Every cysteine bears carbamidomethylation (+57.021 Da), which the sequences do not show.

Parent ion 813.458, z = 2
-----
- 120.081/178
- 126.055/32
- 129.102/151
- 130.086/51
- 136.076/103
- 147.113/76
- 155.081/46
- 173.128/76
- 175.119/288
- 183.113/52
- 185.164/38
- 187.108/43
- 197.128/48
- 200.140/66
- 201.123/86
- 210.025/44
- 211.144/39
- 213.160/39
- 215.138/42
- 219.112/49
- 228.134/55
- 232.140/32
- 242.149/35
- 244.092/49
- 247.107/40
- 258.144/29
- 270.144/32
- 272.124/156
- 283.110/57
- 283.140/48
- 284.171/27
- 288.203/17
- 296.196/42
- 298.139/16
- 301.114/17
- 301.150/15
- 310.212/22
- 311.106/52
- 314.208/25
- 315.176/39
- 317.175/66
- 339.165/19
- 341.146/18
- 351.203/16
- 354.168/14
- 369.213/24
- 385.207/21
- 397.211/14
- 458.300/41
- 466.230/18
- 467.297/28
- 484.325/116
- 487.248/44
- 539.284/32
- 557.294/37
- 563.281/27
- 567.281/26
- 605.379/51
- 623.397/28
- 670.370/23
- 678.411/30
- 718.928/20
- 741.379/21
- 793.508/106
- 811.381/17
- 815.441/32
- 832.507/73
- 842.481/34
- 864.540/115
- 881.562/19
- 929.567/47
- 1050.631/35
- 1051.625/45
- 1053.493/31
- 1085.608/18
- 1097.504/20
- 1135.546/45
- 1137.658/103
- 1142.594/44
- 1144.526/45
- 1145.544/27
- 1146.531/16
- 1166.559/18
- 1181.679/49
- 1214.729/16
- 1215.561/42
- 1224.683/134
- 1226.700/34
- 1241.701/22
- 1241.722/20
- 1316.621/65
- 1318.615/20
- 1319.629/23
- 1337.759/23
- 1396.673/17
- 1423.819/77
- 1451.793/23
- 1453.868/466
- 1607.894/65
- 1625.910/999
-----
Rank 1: GDVLSSWAGIRPLVR
Match probability: 0.90
Modified residues: none | Matched intensity: 47% | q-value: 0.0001 | Neutral mass: 1624.901 Da
Peak annotations:
m/z 175.12: y1
m/z 242.15: int(AGI)
m/z 272.12: b3
m/z 310.21: int(PLV)
m/z 385.21: b4
m/z 467.30: y4-NH3
m/z 484.33: y4
m/z 563.28: b11-NH3²⁺
m/z 623.40: y5-NH3
m/z 718.93: y13-NH3²⁺
m/z 793.51: y7-NH3
m/z 864.54: y8-NH3
m/z 881.56: y8
m/z 1050.63: y9-NH3
m/z 1137.66: y10-NH3
m/z 1142.59: b11
m/z 1224.68: y11-NH3
m/z 1241.70: y11
m/z 1337.76: y12-NH3
m/z 1451.79: b14
m/z 1453.87: y13
m/z 1625.91: precursor

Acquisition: Sample source (organism): Schistosoma mansoni. The sample: material: male head; time: adult, 45 days after mouse infection; sex: male. The digesting enzyme was trypsin.